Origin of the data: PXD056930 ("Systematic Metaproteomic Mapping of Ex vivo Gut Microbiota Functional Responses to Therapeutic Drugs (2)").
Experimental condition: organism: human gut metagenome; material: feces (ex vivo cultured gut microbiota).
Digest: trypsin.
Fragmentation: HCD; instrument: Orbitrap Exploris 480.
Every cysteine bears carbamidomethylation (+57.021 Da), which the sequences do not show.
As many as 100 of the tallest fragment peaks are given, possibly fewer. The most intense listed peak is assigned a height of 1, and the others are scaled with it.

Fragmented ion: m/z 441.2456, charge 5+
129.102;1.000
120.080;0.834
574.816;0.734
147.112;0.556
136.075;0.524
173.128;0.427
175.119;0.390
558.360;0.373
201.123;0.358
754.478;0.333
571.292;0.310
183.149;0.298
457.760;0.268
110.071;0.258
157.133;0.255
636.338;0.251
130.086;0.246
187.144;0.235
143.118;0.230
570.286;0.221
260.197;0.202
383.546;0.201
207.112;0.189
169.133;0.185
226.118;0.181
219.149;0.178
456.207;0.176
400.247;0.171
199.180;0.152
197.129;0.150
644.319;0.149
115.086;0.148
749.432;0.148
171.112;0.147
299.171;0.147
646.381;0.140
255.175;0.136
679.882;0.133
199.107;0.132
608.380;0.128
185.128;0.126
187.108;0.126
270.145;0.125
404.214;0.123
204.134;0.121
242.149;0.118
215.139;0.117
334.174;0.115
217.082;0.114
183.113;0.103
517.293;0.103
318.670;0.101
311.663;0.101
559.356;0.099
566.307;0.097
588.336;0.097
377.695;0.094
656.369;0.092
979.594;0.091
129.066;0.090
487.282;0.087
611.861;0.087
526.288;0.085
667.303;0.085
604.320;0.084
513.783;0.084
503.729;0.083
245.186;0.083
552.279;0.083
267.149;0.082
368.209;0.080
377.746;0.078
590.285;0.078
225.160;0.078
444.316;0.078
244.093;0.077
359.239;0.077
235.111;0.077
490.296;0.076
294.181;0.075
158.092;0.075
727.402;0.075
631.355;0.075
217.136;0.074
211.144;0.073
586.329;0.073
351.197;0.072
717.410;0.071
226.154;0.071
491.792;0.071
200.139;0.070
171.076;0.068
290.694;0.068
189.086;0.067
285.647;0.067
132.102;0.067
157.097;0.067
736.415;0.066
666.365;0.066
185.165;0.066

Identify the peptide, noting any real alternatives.
1. VTSIQDVTPIPHN(+0.98)GVRPSKR [98%]

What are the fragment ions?
m/z 175.12: y1
m/z 215.14: y5+++
m/z 400.25: y7++
m/z 457.76: y8++
m/z 526.29: y9++
m/z 351.20: y9+++
m/z 574.82: y10++
m/z 383.55: y10+++
m/z 631.36: y11++
m/z 679.88: y12++
m/z 487.28: y13+++
m/z 201.12: b2
m/z 644.32: b6
m/z 158.09: y1-NH3
m/z 517.29: y9-H2O++
m/z 566.31: y10-NH3++
m/z 183.11: b2-H2O
m/z 270.15: b3-H2O
m/z 636.34: b12-NH3++
m/z 173.13: a2
m/z 110.07: immonium H

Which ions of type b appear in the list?
b2 and b6.